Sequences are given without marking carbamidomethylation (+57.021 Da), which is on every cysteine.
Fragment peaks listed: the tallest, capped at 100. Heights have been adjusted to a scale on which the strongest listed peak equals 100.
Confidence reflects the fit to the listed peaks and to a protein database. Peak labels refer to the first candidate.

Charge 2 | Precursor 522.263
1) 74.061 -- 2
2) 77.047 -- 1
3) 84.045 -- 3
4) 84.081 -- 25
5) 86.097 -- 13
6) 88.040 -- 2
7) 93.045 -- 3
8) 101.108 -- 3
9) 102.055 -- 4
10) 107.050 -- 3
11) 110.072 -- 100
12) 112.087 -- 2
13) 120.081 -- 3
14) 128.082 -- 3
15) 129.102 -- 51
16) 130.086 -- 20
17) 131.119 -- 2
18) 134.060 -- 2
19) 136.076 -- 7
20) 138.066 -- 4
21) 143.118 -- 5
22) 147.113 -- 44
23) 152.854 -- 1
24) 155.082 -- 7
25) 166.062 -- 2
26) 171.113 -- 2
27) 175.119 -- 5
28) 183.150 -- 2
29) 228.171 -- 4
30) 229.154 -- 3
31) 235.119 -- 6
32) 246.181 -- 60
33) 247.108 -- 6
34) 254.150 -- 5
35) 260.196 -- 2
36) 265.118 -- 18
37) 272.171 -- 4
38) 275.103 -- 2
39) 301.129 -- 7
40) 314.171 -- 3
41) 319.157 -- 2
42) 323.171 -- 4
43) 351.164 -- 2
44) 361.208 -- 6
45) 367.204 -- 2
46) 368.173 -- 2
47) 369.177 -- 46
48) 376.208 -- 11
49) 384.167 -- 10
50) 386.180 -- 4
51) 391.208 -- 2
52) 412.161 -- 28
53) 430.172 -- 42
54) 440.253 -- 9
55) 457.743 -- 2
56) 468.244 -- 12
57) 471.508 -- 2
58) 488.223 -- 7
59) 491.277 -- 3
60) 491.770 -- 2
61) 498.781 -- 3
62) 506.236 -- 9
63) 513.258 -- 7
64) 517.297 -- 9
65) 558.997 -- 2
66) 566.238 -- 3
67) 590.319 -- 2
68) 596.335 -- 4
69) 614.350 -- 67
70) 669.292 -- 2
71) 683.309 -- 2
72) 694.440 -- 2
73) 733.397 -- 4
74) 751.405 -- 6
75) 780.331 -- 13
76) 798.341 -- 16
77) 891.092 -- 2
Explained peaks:
  147.113 y1 +K
  246.181 y2 +V
  361.208 y3 +D
  517.297 y5 +GV
  614.350 y6 +P
  751.405 y7 +H
  376.208 y7++
  457.743 y8++ +Y
  430.172 b3 +EYH
  683.309 b6 +PGV
  798.341 b7 +D
  129.102 y1-H2O
  130.086 y1-NH3
  228.171 y2-H2O
  229.154 y2-NH3
  596.335 y6-H2O
  733.397 y7-H2O
  367.204 y7-H2O++
  275.103 b2-H2O
  412.161 b3-H2O
  566.238 b5-H2O
  780.331 b7-H2O
  102.055 a1
  265.118 a2
  513.258 precursor-H2O++
  155.082 int. PG
  235.119 int. HP
  254.150 int. PGV
  301.129 int. YH
  314.171 int. VDV
  369.177 int. PGVD
  391.208 int. HPGV
  468.244 int. PGVDV
  84.045 Imm-E-H2O
  84.081 Imm-K-NH3
  88.040 Imm-D
  101.108 Imm-K
  110.072 Imm-H
  136.076 Imm-Y
Rank 1: EYHPGVDVK - confident, 99%
PTMs: none
Chemical formula: C47H70N12O15
Calculated mass: 1042.5084 Da
Taxon: Anaerostipes caccae
Observed mass: 1042.511 Da

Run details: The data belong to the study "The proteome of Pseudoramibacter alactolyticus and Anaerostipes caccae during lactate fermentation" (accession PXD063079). The study's record names Anaerostipes caccae and Pseudoramibacter alactolyticus. Sample conditions: material: cells; time: mid-exponential phase. Digestion of the proteins employed trypsin. Note that the data were acquired on Q Exactive with HCD fragmentation.